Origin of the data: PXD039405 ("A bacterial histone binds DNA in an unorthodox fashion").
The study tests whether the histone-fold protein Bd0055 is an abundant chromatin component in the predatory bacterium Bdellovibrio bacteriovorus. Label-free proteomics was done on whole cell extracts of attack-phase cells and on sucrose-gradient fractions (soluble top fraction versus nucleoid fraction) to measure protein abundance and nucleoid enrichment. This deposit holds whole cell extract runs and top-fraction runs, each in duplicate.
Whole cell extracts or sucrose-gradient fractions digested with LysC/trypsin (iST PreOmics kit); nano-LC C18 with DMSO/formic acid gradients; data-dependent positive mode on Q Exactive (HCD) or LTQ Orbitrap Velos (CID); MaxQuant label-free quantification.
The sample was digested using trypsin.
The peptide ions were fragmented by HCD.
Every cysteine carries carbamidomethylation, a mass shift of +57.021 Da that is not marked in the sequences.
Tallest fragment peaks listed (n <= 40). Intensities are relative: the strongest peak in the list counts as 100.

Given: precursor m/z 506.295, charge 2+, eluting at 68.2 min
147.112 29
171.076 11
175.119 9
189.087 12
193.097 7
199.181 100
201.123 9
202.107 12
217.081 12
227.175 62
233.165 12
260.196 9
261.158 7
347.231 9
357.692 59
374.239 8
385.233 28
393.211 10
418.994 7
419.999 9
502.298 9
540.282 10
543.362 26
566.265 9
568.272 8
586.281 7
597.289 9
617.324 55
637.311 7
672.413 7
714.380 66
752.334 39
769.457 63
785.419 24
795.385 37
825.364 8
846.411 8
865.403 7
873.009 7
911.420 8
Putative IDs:
#1 LIAPN(+0.98)GANIK - 0.98
Mods: deamidation on N5 | Elemental formula: C45H78N12O14 | Calculated monoisotopic mass: 1010.5760 Da | Bond coverage: 7 of 9 | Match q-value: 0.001 | Source protein: DNA polymerase III subunit delta' (holB, Q6MP27) | Location: 80-89
Annotated peaks:
147.11	y(1)
199.18	a(2)
227.18	b(2)
260.20	y(2)
357.69	y(7)^2
374.24	y(3)
393.21	y(8)^2
502.30	y(5)
568.27	int(PN(+0.98)GANI)
617.32	y(6)
714.38	y(7)
785.42	y(8)